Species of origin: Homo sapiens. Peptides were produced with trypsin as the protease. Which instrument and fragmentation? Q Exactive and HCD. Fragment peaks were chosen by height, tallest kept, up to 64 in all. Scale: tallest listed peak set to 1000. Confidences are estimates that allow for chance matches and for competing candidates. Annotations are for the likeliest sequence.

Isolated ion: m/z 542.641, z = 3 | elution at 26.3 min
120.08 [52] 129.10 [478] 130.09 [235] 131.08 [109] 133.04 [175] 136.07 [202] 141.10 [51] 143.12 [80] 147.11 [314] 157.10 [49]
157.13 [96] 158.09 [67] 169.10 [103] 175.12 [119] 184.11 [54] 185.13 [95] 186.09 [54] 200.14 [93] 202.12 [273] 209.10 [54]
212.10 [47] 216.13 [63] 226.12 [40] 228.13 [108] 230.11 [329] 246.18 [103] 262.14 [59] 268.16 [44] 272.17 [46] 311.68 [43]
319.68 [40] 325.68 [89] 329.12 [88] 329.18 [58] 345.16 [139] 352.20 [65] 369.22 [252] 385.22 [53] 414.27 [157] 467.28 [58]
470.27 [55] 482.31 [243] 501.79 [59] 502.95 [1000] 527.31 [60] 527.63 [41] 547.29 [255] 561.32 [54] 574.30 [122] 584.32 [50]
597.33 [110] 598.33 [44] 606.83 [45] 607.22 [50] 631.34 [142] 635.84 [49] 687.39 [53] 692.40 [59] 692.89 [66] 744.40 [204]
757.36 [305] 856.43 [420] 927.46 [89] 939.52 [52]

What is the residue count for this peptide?
It has 13 residues.

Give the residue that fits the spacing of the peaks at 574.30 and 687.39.
Peak-to-peak difference 113.09; matches leucine or isoleucine (L/I), residue mass 113.08.

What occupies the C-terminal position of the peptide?
The residue is lysine (K).

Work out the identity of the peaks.
m/z 147.11: y1 +K
m/z 246.18: y2 +V
m/z 414.27: y4 +PA
m/z 574.30: y5 +C(+57.02)
m/z 687.39: y6 +I
m/z 744.40: y7 +G
m/z 635.84: y11^2+
m/z 692.40: y12^2+ +L
m/z 385.22: b5^2+
m/z 939.52: b7 +LG
m/z 470.27: b7^2+
m/z 606.83: b9^2+ +IC(+57.02)
m/z 129.10: y1-18
m/z 130.09: y1-17
m/z 311.68: b4-18^2+
m/z 133.04: C(cam) immonium

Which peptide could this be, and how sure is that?
1. K(+114.03)LRQELGIC(+57.02)PAVK | highly likely